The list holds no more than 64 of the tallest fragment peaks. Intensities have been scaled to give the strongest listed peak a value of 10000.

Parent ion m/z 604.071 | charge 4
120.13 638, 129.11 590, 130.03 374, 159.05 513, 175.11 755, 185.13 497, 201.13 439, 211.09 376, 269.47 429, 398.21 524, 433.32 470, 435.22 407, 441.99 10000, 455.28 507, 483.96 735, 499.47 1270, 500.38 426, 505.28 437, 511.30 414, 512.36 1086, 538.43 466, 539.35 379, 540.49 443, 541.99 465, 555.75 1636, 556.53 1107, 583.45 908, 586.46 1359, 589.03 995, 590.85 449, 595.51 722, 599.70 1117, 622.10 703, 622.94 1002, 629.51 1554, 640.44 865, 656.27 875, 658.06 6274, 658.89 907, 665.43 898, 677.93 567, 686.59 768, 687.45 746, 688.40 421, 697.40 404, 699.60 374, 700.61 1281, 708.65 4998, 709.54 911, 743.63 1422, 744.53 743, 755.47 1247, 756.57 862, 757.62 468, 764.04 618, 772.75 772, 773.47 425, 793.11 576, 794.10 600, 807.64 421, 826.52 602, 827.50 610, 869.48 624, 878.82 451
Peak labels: 120.13 -> imm. F; 175.11 -> y1+; 441.99 -> y7++; 455.28 -> b4+; 512.36 -> b5+; 583.45 -> b6+; 599.70 -> p-H2O++++; 629.51 -> y10++; 640.44 -> b7+; 658.06 -> y11++; 708.65 -> y12++; 755.47 -> b8+; 869.48 -> b9+
Call: ARLNGAGDNETGFLDPLREIVR
How sure: confident
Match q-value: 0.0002; Precursor neutral mass: 2412.255 Da; Residues whose order the peaks leave open: A1-N4, F13-D15, P16-V21

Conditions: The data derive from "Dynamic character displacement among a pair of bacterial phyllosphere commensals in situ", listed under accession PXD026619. Organisms in this study: Rhizobium sp. Leaf68 and Sphingomonas sp. Leaf257. Protease for the digest: trypsin. Mass spectrometer: Orbitrap Fusion. Fragmentation method: HCD. Expect fragment mass errors of up to 0.5 m/z.